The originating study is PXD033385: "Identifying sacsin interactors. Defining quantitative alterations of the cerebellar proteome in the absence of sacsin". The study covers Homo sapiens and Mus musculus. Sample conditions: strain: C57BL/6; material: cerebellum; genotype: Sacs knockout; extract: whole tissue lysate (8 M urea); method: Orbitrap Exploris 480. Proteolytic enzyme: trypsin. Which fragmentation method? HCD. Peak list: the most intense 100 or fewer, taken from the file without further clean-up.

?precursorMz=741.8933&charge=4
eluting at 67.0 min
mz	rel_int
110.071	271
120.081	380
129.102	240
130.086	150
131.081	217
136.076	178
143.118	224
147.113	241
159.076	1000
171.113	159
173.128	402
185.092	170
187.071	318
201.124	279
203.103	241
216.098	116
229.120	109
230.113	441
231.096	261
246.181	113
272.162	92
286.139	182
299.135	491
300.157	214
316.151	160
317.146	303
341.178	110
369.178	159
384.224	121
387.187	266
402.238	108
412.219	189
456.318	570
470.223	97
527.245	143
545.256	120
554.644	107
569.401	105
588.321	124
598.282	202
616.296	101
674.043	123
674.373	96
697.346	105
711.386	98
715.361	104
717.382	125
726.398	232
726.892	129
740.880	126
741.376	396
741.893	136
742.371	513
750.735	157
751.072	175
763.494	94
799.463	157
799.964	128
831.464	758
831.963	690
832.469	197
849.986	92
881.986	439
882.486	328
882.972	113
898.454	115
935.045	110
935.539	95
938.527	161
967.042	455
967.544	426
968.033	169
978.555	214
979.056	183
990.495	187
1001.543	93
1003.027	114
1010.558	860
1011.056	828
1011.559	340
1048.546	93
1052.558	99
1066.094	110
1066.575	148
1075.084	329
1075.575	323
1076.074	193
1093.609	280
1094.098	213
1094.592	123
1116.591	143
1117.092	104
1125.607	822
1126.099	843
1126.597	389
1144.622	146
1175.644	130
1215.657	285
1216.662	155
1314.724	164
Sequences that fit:
1. TGASIDAVTESGLTPLHVASFM[Oxidation]GHLPIVK (99%)
Error: +0.5 ppm
Intensity explained: 82%
Measured neutral mass: 2963.544 Da
Order not fixed by the main ion series: T1-G2, I5-D6, P15-L16, S20-H24, P26-I27
Fragment assignments: 159.076 b2, 1010.558 y19^2, 1126.099 y21^2 M+1, 1011.056 y19^2 M+1, 1125.607 y21^2, 831.464 y15^2, 831.963 y15^2 M+1, 456.318 y4, 299.135 b4-H2O, 967.042 y18^2, 230.113 b3, 881.986 y16^2, 967.544 y18^2 M+1, 173.128 SI-CO internal, 1126.597 y21^2 M+2, 120.081 imm. F, 1011.559 y19^2 M+2, 1075.084 y20^2, 882.486 y16^2 M+1, 187.071 DA internal, 317.146 b4, 1215.657 y11, 1093.609 y21-CH4SO^2, 201.124 SI internal, 110.071 imm. H, 387.187 ASID internal, 231.096 TE internal, 203.103 TE-CO internal, 147.113 y1, 129.102 y1-H2O, 726.398 y13^2, 143.118 AV-CO internal, 131.081 a2, 978.555 y19-CH4SO^2, 300.157 IDA internal, 598.282 b7-H2O, 832.469 y15^2 M+2, 412.219 b5-H2O, 979.056 y19-CH4SO^2 M+1, 286.139 DAV internal, 751.072 y21^3 M+1, 1314.724 y12, 938.527 y17^2, 316.151 SID internal, 171.113 AV internal, 799.463 y15-CH4SO^2, 750.735 y21^3, 1216.662 y11 M+1, 130.086 y1-NH3, 1066.575 y20-NH3^2, 1144.622 y10, 527.245 b6-H2O, 1116.591 y21-H2O^2, 741.893 precursor^4, 799.964 y15-CH4SO^2 M+1, 717.382 y13-H2O^2, 588.321 y16^3, 674.043 y19^3, 545.256 b6, 216.098 GAS internal, 246.181 y2, 935.045 y18-CH4SO^2, 229.120 ID internal, 554.644 y15^3, 569.401 y5, 697.346 b8-H2O, 715.361 b8, 1117.092 y21-H2O^2 M+1, 616.296 b7, 674.373 y19^3 M+1, 935.539 y18-CH4SO^2 M+1, 1001.543 y19-H2O^2, 272.162 ASI internal, 849.986 y16-CH4SO^2